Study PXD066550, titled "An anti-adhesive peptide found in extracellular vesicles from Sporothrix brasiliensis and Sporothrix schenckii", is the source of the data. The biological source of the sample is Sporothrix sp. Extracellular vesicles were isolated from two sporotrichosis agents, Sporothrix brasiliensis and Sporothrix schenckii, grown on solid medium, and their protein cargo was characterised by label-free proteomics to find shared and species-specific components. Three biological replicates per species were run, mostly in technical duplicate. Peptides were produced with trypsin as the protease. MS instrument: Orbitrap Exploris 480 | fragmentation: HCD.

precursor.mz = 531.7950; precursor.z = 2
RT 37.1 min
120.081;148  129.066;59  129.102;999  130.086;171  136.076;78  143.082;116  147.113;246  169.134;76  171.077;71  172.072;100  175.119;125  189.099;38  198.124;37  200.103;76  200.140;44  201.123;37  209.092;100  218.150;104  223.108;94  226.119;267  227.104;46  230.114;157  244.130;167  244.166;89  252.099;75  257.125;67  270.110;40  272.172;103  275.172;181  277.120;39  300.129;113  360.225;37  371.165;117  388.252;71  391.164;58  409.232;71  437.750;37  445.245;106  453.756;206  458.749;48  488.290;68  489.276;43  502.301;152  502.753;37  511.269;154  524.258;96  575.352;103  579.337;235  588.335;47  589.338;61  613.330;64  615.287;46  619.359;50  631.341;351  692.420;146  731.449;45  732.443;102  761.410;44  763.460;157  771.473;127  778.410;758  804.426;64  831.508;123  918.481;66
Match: [Carbamyl]-GAQAIGIHPR
Estimated confidence: likely, 75%
Annotated peaks:
175.119 → y1
272.172 → y2
409.232 → y3
579.337 → y5
692.420 → y6
763.460 → y7
172.072 → b2
300.129 → b3
371.165 → b4
437.750 → y8-NH3(2+)